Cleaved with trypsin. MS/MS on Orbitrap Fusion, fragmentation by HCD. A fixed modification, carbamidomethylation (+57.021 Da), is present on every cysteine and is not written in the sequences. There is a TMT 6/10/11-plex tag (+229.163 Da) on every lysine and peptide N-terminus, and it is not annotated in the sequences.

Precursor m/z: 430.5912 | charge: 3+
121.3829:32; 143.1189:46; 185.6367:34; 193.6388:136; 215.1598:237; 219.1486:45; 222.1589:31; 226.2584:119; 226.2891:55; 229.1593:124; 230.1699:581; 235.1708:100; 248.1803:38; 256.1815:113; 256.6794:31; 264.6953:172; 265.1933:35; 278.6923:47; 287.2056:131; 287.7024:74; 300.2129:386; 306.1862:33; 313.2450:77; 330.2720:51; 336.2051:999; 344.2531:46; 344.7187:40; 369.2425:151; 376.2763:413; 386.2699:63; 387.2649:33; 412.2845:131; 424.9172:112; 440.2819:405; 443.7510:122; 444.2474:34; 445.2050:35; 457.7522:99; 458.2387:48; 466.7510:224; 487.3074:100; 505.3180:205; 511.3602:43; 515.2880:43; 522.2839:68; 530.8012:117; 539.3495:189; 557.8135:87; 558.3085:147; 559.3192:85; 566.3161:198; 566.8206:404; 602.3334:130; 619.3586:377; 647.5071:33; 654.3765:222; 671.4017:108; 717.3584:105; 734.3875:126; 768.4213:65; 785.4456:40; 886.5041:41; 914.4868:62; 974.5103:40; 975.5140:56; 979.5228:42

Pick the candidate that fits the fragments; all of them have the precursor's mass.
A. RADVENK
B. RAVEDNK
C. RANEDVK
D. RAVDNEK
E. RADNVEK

D: RAVDNEK.

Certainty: very high, 99%
What each peak is:
  336.2051 b4 2+
  230.1699 tag ion
  376.2763 y1
  440.2819 b2-NH3
  619.3586 y3
  654.3765 b4-NH3
  505.3180 y2
  539.3495 b3-NH3
  193.6388 b1 2+
  602.3334 y3-NH3
  734.3875 y4
  229.1593 b2 2+
  443.7510 y6-H2O 2+
  424.9172 precursor-NH3 3+
  671.4017 b4
  717.3584 y4-NH3
  487.3074 y2-H2O
  457.7522 b6 2+
  768.4213 b5-NH3
  386.2699 b1
  914.4868 b6
  278.6923 b3 2+
  785.4456 b5